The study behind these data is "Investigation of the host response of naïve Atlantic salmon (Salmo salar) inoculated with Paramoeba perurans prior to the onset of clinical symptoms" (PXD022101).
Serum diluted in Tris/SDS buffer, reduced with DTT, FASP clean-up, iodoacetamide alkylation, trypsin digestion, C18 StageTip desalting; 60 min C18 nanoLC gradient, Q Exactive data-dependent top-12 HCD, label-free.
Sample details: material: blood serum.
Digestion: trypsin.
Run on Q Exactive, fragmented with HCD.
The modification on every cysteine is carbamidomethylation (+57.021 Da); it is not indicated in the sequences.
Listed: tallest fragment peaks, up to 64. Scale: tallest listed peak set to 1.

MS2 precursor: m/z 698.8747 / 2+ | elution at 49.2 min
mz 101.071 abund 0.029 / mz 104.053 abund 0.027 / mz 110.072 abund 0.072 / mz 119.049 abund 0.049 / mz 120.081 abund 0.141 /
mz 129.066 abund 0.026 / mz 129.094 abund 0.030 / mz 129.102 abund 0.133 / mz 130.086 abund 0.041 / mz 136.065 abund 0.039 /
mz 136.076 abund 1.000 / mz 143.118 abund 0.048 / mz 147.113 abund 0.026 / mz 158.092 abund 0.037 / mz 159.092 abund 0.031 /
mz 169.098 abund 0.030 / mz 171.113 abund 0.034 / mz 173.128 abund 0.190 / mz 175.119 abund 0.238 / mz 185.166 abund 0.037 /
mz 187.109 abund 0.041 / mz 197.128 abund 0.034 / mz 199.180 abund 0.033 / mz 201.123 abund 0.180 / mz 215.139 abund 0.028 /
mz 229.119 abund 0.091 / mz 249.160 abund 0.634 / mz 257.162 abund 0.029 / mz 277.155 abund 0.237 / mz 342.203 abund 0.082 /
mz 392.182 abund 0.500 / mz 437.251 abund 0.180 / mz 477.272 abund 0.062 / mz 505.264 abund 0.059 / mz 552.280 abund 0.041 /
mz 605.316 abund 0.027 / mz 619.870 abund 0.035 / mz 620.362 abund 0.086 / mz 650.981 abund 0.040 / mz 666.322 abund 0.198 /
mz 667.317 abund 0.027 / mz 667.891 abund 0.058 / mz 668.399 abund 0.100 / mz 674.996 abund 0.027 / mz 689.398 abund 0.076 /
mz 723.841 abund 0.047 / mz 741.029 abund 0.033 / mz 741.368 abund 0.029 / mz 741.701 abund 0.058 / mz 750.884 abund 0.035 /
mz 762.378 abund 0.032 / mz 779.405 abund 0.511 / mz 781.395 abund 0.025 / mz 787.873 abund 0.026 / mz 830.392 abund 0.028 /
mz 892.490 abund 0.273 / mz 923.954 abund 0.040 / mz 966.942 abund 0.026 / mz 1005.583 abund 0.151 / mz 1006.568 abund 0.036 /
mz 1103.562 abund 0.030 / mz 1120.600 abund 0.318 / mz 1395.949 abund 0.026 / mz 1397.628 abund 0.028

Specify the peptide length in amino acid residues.
The peptide has 11 residues.

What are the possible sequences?
- YLDLILNDYVR | 99%

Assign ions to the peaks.
imm Y: 136.076
y(1)-NH3+: 158.092
y(1)+: 175.119
int LD-CO: 201.123
int LD: 229.119
a(2)+: 249.160
y(2)-NH3+: 257.162
b(2)+: 277.155
int LDL: 342.203
b(3)+: 392.182
y(3)+: 437.251
a(4)+: 477.272
b(4)+: 505.264
y(4)+: 552.280
y(5)+: 666.322
y(6)-NH3+: 762.378
y(6)+: 779.405
y(7)+: 892.490
y(8)+: 1005.583
y(9)+: 1120.600

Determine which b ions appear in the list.
b2, b3 and b4.

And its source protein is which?
Lysine--tRNA ligase (kars1, A0A1S3KTW4), residues 252 to 262; number of other genes with the same peptide: 2.